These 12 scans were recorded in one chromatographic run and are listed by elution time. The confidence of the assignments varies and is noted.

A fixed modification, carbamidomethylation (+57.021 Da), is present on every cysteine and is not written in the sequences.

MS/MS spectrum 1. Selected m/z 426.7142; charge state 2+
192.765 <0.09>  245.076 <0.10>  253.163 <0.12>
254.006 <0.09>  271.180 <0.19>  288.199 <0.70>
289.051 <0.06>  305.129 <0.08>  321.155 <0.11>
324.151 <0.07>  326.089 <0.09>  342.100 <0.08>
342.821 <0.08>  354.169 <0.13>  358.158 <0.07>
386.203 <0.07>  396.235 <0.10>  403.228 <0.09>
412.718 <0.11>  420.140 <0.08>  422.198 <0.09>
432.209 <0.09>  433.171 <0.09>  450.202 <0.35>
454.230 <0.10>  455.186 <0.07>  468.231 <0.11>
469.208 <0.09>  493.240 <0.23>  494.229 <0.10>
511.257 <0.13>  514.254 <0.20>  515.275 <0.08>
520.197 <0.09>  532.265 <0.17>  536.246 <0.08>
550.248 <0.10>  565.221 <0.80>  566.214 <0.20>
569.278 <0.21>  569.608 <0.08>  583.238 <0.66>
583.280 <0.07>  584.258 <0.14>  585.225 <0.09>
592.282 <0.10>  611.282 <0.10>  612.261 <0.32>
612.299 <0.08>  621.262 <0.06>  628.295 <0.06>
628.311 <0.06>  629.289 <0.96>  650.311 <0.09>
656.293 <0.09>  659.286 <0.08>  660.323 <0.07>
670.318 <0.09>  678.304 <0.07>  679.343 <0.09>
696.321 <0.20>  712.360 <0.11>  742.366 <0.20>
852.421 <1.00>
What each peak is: no ion series assigned
First choice: not identified
Precursor neutral mass: 851.414 Da

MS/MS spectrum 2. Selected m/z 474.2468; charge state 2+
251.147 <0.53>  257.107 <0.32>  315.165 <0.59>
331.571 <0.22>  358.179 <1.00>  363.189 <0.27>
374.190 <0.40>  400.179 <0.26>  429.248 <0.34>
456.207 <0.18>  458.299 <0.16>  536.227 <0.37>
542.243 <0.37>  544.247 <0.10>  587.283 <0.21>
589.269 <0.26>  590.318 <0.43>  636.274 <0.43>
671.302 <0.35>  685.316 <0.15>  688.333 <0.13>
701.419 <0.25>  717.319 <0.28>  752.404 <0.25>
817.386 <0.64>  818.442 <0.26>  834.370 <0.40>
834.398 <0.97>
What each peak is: no ion series assigned
First choice: no peptide assigned
Precursor neutral mass: 946.479 Da

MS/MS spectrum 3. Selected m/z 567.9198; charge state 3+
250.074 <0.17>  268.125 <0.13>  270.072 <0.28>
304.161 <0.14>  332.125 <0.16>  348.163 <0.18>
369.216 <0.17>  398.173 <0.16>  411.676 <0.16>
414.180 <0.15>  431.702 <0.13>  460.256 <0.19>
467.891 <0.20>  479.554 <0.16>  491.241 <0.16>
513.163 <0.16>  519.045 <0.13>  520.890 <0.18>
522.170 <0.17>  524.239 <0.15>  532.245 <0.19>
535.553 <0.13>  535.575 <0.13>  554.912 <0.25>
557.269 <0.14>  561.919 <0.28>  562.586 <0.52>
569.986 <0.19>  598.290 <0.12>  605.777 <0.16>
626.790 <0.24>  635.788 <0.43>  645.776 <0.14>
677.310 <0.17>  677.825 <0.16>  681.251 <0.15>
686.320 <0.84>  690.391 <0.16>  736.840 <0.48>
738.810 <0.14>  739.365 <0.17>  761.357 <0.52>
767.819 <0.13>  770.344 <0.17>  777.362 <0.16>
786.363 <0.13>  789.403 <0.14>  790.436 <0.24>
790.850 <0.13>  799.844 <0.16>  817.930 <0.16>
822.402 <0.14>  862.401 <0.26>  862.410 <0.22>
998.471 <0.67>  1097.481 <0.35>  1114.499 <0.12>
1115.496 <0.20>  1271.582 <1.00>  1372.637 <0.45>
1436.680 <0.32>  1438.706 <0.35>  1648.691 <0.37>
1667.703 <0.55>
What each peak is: no ion series assigned
First choice: unassigned
Precursor neutral mass: 1700.738 Da

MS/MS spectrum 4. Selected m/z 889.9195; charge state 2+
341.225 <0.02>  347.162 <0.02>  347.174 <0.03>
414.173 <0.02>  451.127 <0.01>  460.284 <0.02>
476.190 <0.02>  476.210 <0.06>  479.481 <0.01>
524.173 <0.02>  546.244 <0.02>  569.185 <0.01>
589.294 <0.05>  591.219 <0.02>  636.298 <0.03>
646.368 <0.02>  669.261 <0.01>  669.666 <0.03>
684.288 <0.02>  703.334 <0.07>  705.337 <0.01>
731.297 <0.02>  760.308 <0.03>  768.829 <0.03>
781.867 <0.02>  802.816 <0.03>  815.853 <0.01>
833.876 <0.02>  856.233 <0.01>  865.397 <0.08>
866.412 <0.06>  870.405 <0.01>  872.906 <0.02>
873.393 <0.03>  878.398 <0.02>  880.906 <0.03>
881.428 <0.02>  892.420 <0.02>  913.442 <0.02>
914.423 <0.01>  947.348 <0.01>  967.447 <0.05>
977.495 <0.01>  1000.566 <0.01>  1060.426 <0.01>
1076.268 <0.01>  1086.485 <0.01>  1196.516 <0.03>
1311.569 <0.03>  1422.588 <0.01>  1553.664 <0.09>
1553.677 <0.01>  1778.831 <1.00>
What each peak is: no ion series assigned
First choice: unidentified
Precursor neutral mass: 1777.824 Da

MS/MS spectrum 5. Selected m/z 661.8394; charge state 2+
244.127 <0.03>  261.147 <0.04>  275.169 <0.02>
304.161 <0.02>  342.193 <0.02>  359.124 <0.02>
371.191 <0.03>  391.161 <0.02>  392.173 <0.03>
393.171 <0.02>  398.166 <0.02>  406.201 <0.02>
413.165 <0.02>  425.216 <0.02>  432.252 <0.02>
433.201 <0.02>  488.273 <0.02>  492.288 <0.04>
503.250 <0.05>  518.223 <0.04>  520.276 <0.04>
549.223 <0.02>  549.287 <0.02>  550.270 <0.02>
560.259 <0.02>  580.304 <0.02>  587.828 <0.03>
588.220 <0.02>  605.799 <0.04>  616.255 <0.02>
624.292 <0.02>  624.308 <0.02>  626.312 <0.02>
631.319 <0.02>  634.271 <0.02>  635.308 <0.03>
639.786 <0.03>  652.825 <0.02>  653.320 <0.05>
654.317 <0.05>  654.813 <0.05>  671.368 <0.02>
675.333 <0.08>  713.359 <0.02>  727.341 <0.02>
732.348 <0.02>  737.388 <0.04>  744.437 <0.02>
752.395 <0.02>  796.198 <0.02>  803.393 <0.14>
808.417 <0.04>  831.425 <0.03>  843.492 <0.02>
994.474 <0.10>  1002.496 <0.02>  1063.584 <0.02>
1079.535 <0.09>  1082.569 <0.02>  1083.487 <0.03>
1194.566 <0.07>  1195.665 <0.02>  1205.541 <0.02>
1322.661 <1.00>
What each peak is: no ion series assigned
First choice: no peptide assigned
Precursor neutral mass: 1321.664 Da

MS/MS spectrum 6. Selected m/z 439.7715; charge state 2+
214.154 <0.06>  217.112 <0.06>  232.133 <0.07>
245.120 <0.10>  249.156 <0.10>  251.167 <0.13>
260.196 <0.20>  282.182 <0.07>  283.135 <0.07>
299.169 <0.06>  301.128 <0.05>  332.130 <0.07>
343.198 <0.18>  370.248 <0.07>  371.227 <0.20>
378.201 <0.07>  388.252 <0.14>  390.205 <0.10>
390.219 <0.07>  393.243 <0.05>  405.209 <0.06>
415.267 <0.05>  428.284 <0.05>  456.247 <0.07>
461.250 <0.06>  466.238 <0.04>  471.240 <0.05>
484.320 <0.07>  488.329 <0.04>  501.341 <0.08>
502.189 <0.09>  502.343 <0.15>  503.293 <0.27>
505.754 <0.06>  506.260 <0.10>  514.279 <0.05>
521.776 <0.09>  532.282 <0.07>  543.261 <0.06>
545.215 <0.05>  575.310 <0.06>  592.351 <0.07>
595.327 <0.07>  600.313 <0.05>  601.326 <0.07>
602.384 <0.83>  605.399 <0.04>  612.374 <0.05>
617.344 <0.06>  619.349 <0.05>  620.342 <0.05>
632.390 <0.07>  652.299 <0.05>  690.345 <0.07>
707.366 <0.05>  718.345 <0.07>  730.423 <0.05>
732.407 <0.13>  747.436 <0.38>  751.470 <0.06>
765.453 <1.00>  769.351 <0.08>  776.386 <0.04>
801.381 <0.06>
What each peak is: a2 249.156, y2 260.196, int(TIQ) 343.198, y3-17 371.227, b3 378.201, y3 388.252, y4-17 484.320, y4 501.341, int(YTIQ) 506.260, b5-18 601.326, y5 602.384, b5 619.349, y6-18 747.436, y6 765.453
First choice: IYTIQIK - very likely, 85%
Mods: none; Precursor error: +1.3 ppm; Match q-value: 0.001; Precursor neutral mass: 877.528 Da

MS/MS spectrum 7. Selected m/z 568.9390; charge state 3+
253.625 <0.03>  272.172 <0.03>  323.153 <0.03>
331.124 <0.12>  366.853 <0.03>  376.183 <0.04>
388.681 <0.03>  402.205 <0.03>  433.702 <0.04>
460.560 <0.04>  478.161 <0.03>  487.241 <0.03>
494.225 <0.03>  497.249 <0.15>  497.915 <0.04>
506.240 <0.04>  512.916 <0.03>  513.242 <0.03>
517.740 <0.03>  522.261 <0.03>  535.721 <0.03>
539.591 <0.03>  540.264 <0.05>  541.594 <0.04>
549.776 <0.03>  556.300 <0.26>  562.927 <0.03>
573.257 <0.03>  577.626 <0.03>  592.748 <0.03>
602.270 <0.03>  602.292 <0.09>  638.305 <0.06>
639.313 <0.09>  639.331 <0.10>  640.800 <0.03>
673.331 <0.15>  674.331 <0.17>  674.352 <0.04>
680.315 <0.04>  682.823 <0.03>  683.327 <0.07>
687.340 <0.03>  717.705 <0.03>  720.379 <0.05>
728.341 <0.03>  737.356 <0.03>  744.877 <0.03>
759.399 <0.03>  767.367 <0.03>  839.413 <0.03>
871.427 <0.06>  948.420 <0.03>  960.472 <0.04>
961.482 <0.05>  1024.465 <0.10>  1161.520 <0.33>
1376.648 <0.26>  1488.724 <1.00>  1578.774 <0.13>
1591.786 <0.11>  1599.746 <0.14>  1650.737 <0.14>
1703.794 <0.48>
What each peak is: no ion series assigned
First choice: no confident match
Precursor neutral mass: 1703.795 Da
Some peaks fit a peptide that may have been co-isolated: SQDVLHSAYM(ox)PHFR (3+, m/z 568.60): b3 331.124, y4 556.300, b7 767.367, y8 1024.465, y9 1161.520

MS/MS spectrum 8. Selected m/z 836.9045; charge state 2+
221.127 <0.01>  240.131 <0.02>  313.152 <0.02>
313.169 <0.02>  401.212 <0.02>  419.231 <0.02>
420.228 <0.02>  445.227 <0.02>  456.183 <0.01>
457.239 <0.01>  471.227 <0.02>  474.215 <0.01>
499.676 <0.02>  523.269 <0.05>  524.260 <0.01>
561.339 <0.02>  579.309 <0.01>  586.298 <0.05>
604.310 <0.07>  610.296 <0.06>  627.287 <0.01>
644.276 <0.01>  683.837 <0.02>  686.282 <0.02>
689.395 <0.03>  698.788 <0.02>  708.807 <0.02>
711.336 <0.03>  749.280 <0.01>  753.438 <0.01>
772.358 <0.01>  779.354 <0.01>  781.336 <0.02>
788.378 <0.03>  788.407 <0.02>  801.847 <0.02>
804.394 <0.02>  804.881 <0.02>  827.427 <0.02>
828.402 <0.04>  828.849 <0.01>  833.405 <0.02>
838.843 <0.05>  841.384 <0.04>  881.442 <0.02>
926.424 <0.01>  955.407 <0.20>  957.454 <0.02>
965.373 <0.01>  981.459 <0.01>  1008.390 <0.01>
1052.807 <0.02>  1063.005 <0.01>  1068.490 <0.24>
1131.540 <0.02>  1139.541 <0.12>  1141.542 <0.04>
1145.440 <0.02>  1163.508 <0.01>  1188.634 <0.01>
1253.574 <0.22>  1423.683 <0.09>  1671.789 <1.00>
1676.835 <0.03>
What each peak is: no ion series assigned
First choice: unassigned
Precursor neutral mass: 1671.794 Da
Some peaks fit a peptide that may have been co-isolated: TFGINALDETSGYQR (2+, m/z 836.40): b4 419.231, b6 604.310, y5 610.296, y8 955.407, y9 1068.490, y11 1253.574, y13 1423.683

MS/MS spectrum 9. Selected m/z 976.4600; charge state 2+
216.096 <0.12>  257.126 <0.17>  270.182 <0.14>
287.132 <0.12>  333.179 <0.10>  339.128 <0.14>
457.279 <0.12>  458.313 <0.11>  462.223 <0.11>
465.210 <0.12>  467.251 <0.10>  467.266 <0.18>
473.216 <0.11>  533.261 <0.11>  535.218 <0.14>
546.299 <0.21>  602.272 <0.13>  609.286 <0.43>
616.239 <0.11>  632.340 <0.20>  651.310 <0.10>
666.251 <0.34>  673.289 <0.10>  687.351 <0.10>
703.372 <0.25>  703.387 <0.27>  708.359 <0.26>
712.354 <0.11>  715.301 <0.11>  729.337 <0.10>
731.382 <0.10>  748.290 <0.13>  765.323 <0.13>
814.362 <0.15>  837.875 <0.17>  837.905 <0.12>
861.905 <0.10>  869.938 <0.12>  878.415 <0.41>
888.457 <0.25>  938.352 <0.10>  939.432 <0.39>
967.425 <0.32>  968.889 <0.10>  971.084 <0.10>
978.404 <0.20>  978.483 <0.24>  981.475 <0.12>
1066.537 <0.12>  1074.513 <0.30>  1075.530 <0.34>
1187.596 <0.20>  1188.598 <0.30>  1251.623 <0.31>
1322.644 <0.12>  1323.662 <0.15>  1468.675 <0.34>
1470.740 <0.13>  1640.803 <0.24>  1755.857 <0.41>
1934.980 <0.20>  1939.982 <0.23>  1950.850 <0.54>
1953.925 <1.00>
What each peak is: no ion series assigned
First choice: unknown
Precursor neutral mass: 1950.905 Da

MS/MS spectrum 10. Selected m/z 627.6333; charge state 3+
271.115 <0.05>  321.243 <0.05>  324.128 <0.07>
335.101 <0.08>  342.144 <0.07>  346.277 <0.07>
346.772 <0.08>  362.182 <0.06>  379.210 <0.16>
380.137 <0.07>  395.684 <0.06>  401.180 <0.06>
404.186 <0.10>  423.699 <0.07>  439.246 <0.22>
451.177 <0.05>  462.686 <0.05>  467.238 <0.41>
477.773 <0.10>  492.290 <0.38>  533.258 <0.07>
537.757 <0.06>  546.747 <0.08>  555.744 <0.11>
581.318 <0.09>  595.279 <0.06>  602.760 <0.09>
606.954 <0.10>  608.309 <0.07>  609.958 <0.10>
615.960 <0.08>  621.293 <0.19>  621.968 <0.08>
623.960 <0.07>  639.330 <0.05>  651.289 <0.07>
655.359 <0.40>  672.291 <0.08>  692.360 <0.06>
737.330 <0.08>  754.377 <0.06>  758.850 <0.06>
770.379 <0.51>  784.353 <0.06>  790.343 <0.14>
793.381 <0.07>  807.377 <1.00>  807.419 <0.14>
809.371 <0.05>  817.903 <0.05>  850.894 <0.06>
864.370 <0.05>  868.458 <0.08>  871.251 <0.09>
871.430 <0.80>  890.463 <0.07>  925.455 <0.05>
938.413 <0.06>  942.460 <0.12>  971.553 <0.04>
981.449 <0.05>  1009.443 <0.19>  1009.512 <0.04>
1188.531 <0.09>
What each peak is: no ion series assigned
First choice: no peptide assigned
Precursor neutral mass: 1879.878 Da
Some peaks fit a peptide that may have been co-isolated: RYFPQDMATDYIGFR (3+, m/z 627.30): y3 379.210, b3 467.238, y4 492.290, y5 655.359, y6 770.379, b6 807.377, y7 871.430, b7 938.413, y10 1188.531

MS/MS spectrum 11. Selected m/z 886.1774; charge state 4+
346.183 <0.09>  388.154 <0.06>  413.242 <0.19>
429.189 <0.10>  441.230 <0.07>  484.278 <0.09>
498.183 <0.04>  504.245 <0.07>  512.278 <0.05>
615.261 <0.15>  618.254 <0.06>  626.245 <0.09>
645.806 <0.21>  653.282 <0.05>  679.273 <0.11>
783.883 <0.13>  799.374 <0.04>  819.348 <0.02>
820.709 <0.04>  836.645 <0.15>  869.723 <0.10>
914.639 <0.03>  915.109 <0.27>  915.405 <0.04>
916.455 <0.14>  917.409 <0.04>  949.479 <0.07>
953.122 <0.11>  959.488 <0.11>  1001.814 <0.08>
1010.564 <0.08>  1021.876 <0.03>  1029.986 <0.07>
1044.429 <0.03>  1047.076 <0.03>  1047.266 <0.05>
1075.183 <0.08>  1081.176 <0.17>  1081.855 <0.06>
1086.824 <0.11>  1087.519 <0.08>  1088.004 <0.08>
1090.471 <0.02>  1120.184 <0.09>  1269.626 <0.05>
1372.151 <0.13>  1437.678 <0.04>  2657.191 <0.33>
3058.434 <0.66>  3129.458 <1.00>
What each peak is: b4 413.242, b5 484.278, int(EFNI) 504.245, y4 512.278, b8 799.374, y23^3 915.109, y7 915.405, y28^3 1086.824, y23^2 1372.151, y26 3058.434, y27 3129.458
First choice: ALVEAGEEPTETEIKPIVGCEFNICENHLDK - toss-up, 60%
Precursor neutral mass: 3540.680 Da

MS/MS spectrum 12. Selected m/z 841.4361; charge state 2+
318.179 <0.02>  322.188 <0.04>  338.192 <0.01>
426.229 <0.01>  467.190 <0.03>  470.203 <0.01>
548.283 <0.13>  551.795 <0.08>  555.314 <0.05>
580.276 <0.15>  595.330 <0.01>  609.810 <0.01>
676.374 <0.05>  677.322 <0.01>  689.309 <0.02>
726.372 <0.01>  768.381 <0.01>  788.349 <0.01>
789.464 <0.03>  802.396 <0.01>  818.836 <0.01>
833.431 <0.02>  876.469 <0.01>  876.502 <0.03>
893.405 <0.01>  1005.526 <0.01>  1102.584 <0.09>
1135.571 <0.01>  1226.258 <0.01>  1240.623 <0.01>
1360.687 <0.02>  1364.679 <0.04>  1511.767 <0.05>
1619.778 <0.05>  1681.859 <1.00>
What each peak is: no ion series assigned
First choice: unidentified
Precursor neutral mass: 1680.858 Da

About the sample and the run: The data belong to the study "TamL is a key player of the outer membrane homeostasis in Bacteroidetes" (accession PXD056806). Organism(s): Flavobacterium johnsoniae. Experimental condition: medium: CYE medium. Protease used: trypsin. Measured on timsTOF Pro.